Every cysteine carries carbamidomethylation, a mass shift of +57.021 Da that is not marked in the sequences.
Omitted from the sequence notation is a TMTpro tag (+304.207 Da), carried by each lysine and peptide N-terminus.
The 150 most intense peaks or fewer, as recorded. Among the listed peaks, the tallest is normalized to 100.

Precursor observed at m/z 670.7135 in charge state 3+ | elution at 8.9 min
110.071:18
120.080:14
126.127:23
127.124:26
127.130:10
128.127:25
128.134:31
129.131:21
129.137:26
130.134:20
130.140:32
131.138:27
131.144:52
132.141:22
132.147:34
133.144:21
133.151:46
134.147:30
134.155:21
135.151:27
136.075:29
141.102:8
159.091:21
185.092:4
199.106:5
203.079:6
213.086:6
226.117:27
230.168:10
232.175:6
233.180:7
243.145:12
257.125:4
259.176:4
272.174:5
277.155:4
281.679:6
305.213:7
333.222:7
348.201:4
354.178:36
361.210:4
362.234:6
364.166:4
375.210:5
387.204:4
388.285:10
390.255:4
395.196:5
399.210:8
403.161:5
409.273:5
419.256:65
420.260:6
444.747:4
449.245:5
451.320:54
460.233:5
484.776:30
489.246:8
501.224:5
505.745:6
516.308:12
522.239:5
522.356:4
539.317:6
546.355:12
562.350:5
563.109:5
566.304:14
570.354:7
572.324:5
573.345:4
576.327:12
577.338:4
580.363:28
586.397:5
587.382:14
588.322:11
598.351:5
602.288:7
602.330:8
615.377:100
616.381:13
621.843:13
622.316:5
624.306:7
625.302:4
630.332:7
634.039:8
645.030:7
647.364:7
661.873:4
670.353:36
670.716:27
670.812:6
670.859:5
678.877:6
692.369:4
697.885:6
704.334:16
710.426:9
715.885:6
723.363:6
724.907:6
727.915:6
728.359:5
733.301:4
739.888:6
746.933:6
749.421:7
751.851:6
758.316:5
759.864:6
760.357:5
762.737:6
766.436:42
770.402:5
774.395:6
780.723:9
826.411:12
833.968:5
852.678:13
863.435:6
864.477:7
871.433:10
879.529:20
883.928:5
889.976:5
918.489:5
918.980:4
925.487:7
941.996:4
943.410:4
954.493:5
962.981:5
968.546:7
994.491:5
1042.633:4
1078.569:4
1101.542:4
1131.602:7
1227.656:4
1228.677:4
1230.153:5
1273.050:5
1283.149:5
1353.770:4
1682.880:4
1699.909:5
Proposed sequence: NPVPQQYLWEK (near certain)
Mods: only the fixed ones
Molecular formula: C82[13C]14H146N18[15N]4O24
Monoisotopic mass: 2009.1231 Da
Intensity explained: 57%
From protein: Cell adhesion molecule 3 (CADM3, Q8N126)
Location: 259-269
Taxon: Homo sapiens
Observed mass: 2009.119 Da
Termini: one end was not made by the enzyme
What each peak is: reporter 126.127 | reporter 127.124 | reporter 127.130 | reporter 128.127 | reporter 128.134 | reporter 129.131 | reporter 129.137 | reporter 130.134 | reporter 130.140 | reporter 131.138 | reporter 131.144 | reporter 132.141 | reporter 132.147 | reporter 133.144 | reporter 133.151 | reporter 134.147 | reporter 134.155 | reporter 135.151 | imm Y 136.075 | imm W 159.091 | y(2)-H2O^2 281.679 | cleaved tag 305.213 | int PQQ 354.178 | y(3)-NH3^2 375.210 | b(1) 419.256 | b(1) iso1 420.260 | y(1) 451.320 | b(2) 516.308 | y(2)-H2O 562.350 | y(2) 580.363 | a(3) 587.382 | b(3)-NH3 598.351 | b(3) 615.377 | b(3) iso1 616.381 | prec^3 670.716 | y(3)-NH3 749.421 | y(3) 766.436 | y(4) 879.529 | b(6) 968.546 | b(7) 1131.602 | b(8)-NH3 1227.656

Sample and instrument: The sample analysed here came from Homo sapiens. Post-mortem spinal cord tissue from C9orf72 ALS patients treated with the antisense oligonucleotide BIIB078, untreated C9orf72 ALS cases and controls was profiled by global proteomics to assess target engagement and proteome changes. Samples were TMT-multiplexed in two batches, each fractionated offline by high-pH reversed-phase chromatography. Recorded for this sample: run type: fraction series; material: spinal cord tissue; extract: high-pH reversed-phase peptide fraction; fraction: 05. enzyme=trypsin. The spectra come from Orbitrap Astral, and fragmentation was by HCD.